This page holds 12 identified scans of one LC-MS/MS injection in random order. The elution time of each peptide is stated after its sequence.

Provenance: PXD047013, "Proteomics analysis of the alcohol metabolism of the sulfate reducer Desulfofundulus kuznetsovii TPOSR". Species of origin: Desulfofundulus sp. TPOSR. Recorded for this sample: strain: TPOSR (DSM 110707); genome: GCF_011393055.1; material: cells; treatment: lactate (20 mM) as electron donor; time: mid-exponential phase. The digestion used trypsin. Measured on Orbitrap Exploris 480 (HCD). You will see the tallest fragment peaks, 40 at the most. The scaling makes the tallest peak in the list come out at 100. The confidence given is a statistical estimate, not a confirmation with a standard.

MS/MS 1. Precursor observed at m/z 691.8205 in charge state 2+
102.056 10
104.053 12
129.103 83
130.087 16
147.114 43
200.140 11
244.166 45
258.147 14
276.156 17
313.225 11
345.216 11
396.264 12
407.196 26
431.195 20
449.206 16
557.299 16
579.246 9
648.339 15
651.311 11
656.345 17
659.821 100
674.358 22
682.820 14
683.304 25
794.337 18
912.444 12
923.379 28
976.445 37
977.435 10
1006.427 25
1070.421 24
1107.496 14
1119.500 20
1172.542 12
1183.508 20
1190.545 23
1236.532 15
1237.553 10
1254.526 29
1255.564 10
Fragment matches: 147.11 y1; 276.16 y2; 407.20 y3; 579.25 y5; 794.34 y7; 923.38 y8; 1070.42 y9; 1183.51 y10; 1254.53 y11; 200.14 b2; 313.23 b3; 976.45 b9; 1107.50 b10; 1236.53 b11; 129.10 y1-18; 130.09 y1-17; 258.15 y2-18; 1119.50 y10-64; 1190.55 y11-64; 396.26 b4-64; 912.44 b9-64; 659.82 p-64^2+; 682.82 p-18^2+; 683.30 p-17^2+; 102.06 imm E; 104.05 imm M
Best hit: KALM[Oxidation]ETNGDMEK
Probability: 0.99
tR = 8.7 min

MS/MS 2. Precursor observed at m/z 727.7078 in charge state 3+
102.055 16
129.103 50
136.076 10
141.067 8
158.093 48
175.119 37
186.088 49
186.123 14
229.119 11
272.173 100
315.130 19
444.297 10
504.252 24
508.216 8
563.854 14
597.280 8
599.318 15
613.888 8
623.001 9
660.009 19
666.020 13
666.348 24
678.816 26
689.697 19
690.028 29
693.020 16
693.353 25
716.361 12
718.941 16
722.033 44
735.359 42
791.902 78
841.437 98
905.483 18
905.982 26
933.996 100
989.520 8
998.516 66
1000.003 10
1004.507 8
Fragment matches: 175.12 y1; 508.22 y4; 504.25 y8^2+; 597.28 y10^2+; 678.82 y11^2+; 735.36 y12^2+; 791.90 y13^2+; 841.44 y14^2+; 905.48 y15^2+; 934.00 y16^2+; 623.00 y16^3+; 998.52 y17^2+; 689.70 y18^3+; 186.09 b2; 315.13 b3; 599.32 b6; 989.52 y17-18^2+; 158.09 a2; 722.03 p-17^3+; 186.12 int. GK; 102.06 imm E; 136.08 imm Y; 690.03 y18^3+ iso1; 905.98 y15^2+ iso1
Best hit: NAEGKVILYADRITESMDR
Probability: 0.99
tR = 32.2 min

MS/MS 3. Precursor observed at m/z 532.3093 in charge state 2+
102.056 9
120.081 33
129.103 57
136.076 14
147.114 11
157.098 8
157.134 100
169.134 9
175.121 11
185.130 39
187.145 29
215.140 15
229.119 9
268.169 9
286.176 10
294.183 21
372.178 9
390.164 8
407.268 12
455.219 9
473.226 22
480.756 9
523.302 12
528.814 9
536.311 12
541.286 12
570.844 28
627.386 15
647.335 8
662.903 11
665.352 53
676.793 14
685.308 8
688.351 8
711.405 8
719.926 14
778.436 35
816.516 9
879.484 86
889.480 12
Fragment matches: 147.11 y1; 294.18 y2; 407.27 y3; 536.31 y4; 665.35 y5; 778.44 y6; 879.48 y7; 185.13 b2; 286.18 b3; 129.10 y1-18; 268.17 b3-18; 157.13 a2; 523.30 p-18^2+; 187.15 int. LT-28; 215.14 int. LT; 372.18 int. IEE; 473.23 int. TIEE; 102.06 imm E; 120.08 imm F
Best hit: ALTIEEIFK
Probability: 0.99
tR = 38.0 min

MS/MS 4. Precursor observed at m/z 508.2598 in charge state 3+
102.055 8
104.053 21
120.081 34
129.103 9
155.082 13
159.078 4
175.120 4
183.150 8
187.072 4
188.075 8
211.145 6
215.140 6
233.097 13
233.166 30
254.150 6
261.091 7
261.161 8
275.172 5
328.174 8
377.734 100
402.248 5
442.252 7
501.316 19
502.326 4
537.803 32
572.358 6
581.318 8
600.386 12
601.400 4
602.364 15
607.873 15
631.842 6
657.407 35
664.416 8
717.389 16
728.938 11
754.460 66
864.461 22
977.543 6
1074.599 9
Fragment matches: 602.36 y5; 717.39 y6; 864.46 y7; 977.54 y8; 1074.60 y9; 537.80 y9^2+; 581.32 y10^2+; 631.84 y11^2+; 261.09 b2; 129.10 y1-18; 233.10 a2; 102.06 imm E; 104.05 imm M; 120.08 imm F
Best hit: METSPLFDGIREK
Probability: 0.99
tR = 26.1 min

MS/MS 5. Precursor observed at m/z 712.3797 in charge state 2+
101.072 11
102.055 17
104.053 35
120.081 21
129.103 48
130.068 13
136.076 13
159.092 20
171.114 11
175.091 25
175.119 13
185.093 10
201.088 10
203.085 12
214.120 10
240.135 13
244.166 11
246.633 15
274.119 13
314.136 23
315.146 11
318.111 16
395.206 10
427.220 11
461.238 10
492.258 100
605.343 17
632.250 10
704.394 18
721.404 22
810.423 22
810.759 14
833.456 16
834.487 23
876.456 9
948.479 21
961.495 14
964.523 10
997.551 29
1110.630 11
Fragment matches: 175.12 y1; 721.40 y7; 834.49 y8; 997.55 y9; 1110.63 y10; 185.09 b2; 314.14 b3; 427.22 b4; 102.06 imm E; 120.08 imm F; 136.08 imm Y
Best hit: SPELYISFLGAAR
Probability: 0.90
tR = 40.7 min

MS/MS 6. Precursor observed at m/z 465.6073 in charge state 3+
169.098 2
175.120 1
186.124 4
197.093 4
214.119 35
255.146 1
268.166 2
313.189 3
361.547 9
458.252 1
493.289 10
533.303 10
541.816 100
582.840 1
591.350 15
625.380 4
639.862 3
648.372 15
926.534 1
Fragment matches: 175.12 y1; 625.38 y6; 493.29 y9^2+; 541.82 y10^2+; 361.55 y10^3+; 591.35 y11^2+; 648.37 y12^2+; 214.12 b2; 313.19 b3; 255.15 y2-17; 533.30 y10-17^2+; 582.84 y11-17^2+; 639.86 y12-17^2+; 197.09 b2-17; 186.12 a2; 169.10 int. AP; 458.25 int. PGFR
Best hit: VNVPGFRPGKAPR
Probability: 0.99
tR = 15.3 min

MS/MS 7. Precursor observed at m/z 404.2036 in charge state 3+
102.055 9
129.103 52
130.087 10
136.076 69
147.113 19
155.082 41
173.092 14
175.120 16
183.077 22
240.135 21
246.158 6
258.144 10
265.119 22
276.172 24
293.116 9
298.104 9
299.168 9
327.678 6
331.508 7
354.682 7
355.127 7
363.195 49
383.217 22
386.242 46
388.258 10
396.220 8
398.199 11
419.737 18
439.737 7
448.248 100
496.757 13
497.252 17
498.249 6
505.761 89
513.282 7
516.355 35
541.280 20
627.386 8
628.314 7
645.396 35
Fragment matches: 175.12 y1; 246.16 y2; 383.22 y3; 498.25 y4; 327.68 y5^2+; 363.20 y6^2+; 419.74 y7^2+; 448.25 y8^2+; 299.17 y8^3+; 505.76 y9^2+; 541.28 y10^2+; 354.68 y6-17^2+; 439.74 y8-17^2+; 496.76 y9-18^2+; 497.25 y9-17^2+; 183.08 b2-18; 298.10 b3-18; 355.13 b4-18; 102.06 a1; 173.09 a2; 398.20 p-18^3+
Best hit: EADGLARDHAR
Probability: 0.99
tR = 7.2 min

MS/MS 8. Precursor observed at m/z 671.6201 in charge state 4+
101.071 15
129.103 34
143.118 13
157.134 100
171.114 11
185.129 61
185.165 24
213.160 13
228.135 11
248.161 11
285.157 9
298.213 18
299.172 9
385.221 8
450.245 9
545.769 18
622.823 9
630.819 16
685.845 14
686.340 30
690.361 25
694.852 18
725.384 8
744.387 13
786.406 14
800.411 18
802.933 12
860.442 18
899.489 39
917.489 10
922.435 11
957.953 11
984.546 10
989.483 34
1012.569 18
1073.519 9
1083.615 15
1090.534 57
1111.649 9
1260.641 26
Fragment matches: 248.16 y2; 385.22 y3; 690.36 y6; 989.48 y9; 1090.53 y10; 545.77 y10^2+; 1260.64 y12; 630.82 y12^2+; 694.85 y13^2+; 744.39 y14^2+; 185.13 b2; 298.21 b3; 984.55 b9; 1083.62 b10; 129.10 y1-18; 800.41 y7-18; 1073.52 y10-17; 685.85 y13-18^2+; 686.34 y13-17^2+; 157.13 a2; 143.12 int. GI-28; 171.11 int. GI; 185.17 int. IV-28; 213.16 int. IV; 228.14 int. VQ; 285.16 int. VQG; 299.17 int. QGI; 101.07 imm Q
Best hit: AIIVDEKTNVLVQGITGNQGTFHTK
Probability: 0.99
tR = 28.8 min

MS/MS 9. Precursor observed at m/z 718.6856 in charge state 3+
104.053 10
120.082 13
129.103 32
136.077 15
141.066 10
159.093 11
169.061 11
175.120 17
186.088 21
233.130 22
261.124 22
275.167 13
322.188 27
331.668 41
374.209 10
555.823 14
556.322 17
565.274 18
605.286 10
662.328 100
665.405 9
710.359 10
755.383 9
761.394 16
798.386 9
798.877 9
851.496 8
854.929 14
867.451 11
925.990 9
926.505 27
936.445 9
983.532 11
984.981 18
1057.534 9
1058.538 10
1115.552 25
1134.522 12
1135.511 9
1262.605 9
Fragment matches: 175.12 y1; 565.27 y5; 662.33 y6; 331.67 y6^2+; 761.39 y7; 1134.52 y10; 1262.61 y11; 798.39 y13^2+; 854.93 y14^2+; 936.45 y15^2+; 984.98 y16^2+; 186.09 b2; 169.06 b2-17; 233.13 int. PY-28; 261.12 int. PY; 374.21 int. PYI; 120.08 imm F; 136.08 imm Y; 159.09 imm W
Best hit: ANPYIFWKEEDVPGGFER
Probability: 0.99
tR = 34.1 min

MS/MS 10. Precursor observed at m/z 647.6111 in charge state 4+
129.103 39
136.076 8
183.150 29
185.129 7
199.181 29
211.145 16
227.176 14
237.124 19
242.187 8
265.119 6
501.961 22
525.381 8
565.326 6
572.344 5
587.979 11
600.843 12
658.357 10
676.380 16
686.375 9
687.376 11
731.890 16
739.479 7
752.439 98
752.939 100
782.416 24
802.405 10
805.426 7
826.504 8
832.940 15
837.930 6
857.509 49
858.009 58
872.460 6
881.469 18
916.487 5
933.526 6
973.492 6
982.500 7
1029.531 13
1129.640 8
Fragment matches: 676.38 y5; 805.43 y6; 933.53 y7; 1129.64 y9; 565.33 y9^2+; 600.84 y10^2+; 658.36 y11^2+; 731.89 y12^2+; 782.42 y13^2+; 832.94 y14^2+; 881.47 y15^2+; 587.98 y15^3+; 982.50 y17^2+; 242.19 b2; 525.38 b5; 739.48 b7; 826.50 b8; 129.10 y1-18; 916.49 y7-17; 872.46 y15-18^2+; 973.49 y17-18^2+
Best hit: IKAIVVDSPTTFDAPVKEPERFK
Probability: 0.99
tR = 24.7 min

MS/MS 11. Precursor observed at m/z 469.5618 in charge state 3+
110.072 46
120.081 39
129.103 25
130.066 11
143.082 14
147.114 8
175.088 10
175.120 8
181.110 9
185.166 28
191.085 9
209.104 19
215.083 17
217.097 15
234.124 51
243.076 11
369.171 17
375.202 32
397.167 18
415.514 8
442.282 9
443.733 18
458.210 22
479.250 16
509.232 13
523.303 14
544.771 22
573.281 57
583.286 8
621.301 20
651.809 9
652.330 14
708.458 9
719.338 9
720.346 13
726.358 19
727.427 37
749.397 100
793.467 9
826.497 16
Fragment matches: 147.11 y1; 523.30 y4; 749.40 y6; 375.20 y6^2+; 443.73 y7^2+; 479.25 y8^2+; 544.77 y9^2+; 573.28 y10^2+; 129.10 y1-18; 234.12 a2; 181.11 int. AH-28; 209.10 int. AH; 397.17 int. GMAH; 110.07 imm H; 120.08 imm F
Best hit: NFGMAHPEGYRK
Probability: 0.99
tR = 13.0 min

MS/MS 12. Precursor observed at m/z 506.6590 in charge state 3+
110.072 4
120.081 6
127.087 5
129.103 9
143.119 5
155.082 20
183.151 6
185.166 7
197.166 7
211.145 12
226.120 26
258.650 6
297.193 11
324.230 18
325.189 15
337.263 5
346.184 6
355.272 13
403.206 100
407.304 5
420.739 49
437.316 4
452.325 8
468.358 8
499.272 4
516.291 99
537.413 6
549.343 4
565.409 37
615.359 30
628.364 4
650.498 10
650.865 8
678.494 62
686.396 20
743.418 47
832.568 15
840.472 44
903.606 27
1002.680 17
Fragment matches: 346.18 y3; 403.21 y4; 516.29 y5; 258.65 y5^2+; 615.36 y6; 686.40 y7; 743.42 y8; 840.47 y9; 420.74 y9^2+; 355.27 b3; 452.33 b4; 565.41 b5; 678.49 b6; 832.57 b8; 903.61 b9; 1002.68 b10; 337.26 b3-18; 537.41 a5; 650.50 a6; 127.09 int. PG-28; 155.08 int. PG; 183.15 int. LP-28; 211.15 int. LP; 226.12 int. PGA; 324.23 int. LLP; 325.19 int. PGAV; 437.32 int. LLPL; 549.34 int. PLLPGA
Best hit: KLLPLLPGAVIGNGR
Probability: 0.99
tR = 32.8 min